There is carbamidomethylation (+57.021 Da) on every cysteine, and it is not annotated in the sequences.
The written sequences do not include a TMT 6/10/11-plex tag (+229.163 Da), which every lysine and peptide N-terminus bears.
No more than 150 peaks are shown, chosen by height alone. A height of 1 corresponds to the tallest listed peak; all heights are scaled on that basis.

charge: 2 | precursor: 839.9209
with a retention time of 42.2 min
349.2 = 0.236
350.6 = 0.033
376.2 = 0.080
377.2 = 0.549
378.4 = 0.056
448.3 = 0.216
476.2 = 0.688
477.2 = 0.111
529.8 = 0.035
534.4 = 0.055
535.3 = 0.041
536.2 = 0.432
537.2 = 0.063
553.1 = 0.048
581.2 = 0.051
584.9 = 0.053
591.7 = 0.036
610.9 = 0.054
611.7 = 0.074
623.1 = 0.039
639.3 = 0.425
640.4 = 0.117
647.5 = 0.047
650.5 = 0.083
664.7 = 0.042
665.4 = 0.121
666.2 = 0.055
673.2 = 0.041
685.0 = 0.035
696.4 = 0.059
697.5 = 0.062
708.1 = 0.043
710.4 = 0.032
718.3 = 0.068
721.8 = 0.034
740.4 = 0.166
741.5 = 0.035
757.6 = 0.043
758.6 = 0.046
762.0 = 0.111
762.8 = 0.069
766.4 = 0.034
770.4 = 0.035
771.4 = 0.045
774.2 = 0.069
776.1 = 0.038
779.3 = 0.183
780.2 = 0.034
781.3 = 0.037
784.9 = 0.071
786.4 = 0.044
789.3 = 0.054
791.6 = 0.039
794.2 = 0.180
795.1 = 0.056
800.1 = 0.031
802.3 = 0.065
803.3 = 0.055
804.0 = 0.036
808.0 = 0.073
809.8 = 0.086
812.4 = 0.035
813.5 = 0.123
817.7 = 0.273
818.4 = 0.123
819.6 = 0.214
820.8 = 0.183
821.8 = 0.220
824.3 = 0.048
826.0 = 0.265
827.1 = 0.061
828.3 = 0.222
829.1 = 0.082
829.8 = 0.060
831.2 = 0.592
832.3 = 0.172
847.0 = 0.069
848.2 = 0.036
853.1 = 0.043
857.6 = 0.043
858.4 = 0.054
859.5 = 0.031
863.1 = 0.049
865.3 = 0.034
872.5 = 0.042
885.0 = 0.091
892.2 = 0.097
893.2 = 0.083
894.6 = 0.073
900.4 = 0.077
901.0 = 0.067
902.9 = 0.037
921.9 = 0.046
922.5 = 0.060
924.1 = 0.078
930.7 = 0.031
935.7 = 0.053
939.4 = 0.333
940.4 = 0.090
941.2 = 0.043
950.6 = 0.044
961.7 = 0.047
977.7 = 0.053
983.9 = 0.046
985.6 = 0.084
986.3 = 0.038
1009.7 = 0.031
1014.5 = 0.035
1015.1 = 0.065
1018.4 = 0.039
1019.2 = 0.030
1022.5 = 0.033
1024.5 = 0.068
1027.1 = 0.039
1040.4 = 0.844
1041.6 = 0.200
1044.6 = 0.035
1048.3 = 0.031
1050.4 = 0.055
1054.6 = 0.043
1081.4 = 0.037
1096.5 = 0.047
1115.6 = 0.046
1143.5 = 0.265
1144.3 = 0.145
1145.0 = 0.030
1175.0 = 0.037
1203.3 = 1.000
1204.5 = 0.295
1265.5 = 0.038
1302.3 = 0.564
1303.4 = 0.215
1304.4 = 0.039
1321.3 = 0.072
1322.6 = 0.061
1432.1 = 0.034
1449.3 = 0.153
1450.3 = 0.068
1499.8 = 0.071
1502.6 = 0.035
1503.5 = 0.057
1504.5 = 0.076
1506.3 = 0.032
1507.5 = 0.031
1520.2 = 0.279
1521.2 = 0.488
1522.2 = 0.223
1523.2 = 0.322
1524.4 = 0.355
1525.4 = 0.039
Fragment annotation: [(376.2, "y1"), (536.2, "y2"), (665.4, "y3"), (779.3, "y4"), (939.4, "y5"), (1040.4, "y6"), (1203.3, "y7"), (1302.3, "y8"), (377.2, "b1"), (476.2, "b2"), (639.3, "b3"), (740.4, "b4"), (900.4, "b5"), (1014.5, "b6"), (1143.5, "b7"), (349.2, "a1"), (448.3, "a2"), (831.2, "p-18^2"), (477.2, "b2 iso1"), (537.2, "y2 iso1"), (640.4, "b3 iso1"), (666.2, "y3 iso1"), (741.5, "b4 iso1"), (780.2, "y4 iso1"), (940.4, "y5 iso1"), (1041.6, "y6 iso1"), (1204.5, "y7 iso1"), (1303.4, "y8 iso1")]
Best candidate: FVYTCNECK
Match confidence: secure
Other candidates: none in contention
Chemical formula: C68[13C]8H117N15[15N]2O21S2; Precursor error: +0.7 ppm; Intensity explained: 46%; Cleavages seen: 8 of 8; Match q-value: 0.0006; Neutral mass: 1677.827 Da; Residues the ladder does not order: none

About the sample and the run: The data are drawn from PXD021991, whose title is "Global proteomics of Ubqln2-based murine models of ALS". Species listed for the study: Homo sapiens and Mus musculus. Conditions of this sample: material: hippocampus; tmt channels: Ubqln2 knockout and wild type littermates mixed; method: TMT10-plex SPS-MS3, Orbitrap Fusion; fraction: 1. The digest was prepared with trypsin. Ions fragmented via CID. Fragment tolerance: 0.5 m/z.